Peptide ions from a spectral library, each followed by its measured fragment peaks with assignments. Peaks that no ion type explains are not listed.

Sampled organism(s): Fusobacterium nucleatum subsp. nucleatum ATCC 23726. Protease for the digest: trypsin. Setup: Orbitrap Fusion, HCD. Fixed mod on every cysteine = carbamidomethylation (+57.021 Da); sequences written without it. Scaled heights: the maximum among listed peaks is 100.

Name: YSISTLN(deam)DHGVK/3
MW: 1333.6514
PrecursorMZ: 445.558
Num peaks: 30
129.102 35 y1-H2O
130.086 18 y1-NH3
136.076 100 Y immonium
147.113 19 y1
161.092 8 internal ST-CO
171.077 3 internal ST-H2O
173.129 47 internal SI-CO
183.113 3 internal SI-H2O
189.087 4 internal ST
195.088 5 internal HG
201.124 12 internal SI
223.108 22 a2
251.103 6 b2
253.094 4 internal DH
294.157 6 internal HGV
303.203 9 y3
310.116 3 internal DHG
368.121 4 internal N(deam)DH
422.252 3 y4-H2O
425.142 11 internal N(deam)DHG
440.263 24 y4
477.236 5 y9-H2O^2+
481.206 3 internal LN(deam)DH
555.290 10 y5
652.307 5 y6-H2O
670.317 26 y6
783.402 11 y7
884.449 3 y8
953.469 3 y9-H2O
971.481 9 y9
Confidence: near certain